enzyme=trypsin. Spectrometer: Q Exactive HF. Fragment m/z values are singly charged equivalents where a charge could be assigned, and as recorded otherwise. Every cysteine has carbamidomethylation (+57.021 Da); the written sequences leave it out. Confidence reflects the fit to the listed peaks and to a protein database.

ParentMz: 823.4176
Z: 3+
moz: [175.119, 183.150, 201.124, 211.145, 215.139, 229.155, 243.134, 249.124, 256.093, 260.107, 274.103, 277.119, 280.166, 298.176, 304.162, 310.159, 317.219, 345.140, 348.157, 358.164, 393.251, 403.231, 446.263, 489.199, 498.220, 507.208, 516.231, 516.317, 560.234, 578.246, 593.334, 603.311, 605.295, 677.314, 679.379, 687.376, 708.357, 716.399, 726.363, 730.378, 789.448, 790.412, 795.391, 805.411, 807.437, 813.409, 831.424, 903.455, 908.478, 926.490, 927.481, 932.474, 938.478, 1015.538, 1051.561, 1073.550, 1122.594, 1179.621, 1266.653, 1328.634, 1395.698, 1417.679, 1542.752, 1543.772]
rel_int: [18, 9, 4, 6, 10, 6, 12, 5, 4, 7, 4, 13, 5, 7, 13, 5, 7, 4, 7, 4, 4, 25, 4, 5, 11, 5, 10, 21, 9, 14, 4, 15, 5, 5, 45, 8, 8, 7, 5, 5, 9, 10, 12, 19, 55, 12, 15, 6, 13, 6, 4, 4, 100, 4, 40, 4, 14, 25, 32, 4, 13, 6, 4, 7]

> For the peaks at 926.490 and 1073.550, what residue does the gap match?
They sit 147.060 apart, and that matches phenylalanine (F) (residue mass 147.068).

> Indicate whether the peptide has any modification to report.
The answer is no.

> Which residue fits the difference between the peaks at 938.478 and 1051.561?
The peaks are 113.083 apart, matching leucine or isoleucine (L/I) with residue mass 113.084.

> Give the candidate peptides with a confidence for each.
LEDGTPISLFESGAIMQYLVER, 0.99

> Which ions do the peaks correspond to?
y(1): 175.119
int PI-CO: 183.150
int IS: 201.124
int PI: 211.145
a(2): 215.139
b(2): 243.134
int FE-CO: 249.124
int DGT-H2O: 256.093
int MQ: 260.107
int DGT: 274.103
int FE: 277.119
int PIS-H2O: 280.166
int PIS: 298.176
y(2): 304.162
int ESGA: 345.140
b(3): 358.164
y(3): 403.231
b(5)-H2O: 498.220
b(5): 516.231
y(4): 516.317
y(5): 679.379
int PISLFE: 687.376
b(7)-H2O: 708.357
b(7): 726.363
y(6)-NH3: 790.412
b(8)-H2O: 795.391
y(6): 807.437
b(9)-H2O: 908.478
b(9): 926.490
y(7): 938.478
y(8): 1051.561
b(10): 1073.550
y(9): 1122.594
y(10): 1179.621
y(11): 1266.653
b(13)-H2O: 1328.634
y(12): 1395.698
b(14): 1417.679
y(13): 1542.752

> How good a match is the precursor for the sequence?
The mass error is +0.2 ppm, as the calculated m/z is 823.4174.

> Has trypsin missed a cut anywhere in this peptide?
Count: 0.

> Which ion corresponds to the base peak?
The peak at m/z 938.478 comes from y(7), that is, the last 7 residues (MQYLVER), charge 1+.